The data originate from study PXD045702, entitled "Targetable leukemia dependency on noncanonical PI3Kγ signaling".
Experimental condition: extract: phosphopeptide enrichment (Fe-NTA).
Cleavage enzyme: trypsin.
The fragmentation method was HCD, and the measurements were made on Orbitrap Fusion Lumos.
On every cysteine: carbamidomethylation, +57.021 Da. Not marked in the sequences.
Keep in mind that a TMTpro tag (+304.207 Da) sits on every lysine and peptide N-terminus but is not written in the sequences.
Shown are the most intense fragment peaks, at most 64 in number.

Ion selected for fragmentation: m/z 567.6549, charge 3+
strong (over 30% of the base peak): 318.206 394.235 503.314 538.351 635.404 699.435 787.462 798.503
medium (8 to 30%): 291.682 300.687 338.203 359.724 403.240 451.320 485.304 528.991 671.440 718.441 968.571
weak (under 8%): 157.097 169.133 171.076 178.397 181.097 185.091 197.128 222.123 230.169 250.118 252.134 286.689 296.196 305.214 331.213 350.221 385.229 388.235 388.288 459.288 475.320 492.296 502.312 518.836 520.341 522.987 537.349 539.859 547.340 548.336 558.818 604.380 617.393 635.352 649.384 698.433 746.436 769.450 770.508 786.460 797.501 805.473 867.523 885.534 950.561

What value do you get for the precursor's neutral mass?
1699.943 Da, calculated as (m/z − 1.00728) × 3.

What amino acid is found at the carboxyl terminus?
K (lysine).

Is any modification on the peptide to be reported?
Yes. The peptide carries the following: phosphorylation on T7.

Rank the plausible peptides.
PTPVVST[Phospho]PSK
Confidence in the match: 99%

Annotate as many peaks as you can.
451.320 [y1], 538.351 [y2], 635.404 [y3], 318.206 [y3 2+], 503.314 [b2], 699.435 [b4], 798.503 [b5], 885.534 [b6], 520.341 [y2-H2O], 617.393 [y3-H2O], 718.441 [y4-H3PO4], 359.724 [y4-H3PO4 2+], 805.473 [y5-H3PO4], 403.240 [y5-H3PO4 2+], 502.312 [y7-H3PO4 2+], 485.304 [b2-H2O], 867.523 [b6-H2O], 968.571 [b7-H3PO4], 475.320 [a2], 671.440 [a4], 770.508 [a5], 157.097 [internal PS-CO], 169.133 [internal PV-CO], 185.091 [internal PS], 197.128 [internal PV], 296.196 [internal PVV], 305.214 [intact tag]